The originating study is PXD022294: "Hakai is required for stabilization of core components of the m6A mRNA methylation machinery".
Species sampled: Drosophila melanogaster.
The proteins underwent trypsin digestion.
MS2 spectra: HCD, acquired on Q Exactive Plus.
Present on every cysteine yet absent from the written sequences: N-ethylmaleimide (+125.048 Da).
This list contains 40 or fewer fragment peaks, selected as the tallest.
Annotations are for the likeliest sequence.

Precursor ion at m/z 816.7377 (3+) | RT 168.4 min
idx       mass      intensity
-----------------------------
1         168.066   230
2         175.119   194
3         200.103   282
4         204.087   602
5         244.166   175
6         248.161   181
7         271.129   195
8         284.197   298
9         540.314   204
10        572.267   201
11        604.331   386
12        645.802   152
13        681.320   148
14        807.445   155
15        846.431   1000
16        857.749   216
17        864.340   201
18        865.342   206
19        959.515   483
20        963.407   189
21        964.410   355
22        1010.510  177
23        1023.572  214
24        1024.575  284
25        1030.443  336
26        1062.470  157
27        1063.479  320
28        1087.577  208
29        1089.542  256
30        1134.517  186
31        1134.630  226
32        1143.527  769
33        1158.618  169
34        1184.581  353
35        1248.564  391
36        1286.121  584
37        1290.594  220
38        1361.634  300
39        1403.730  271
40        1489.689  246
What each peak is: no ion series assigned
Best candidate: no peptide assigned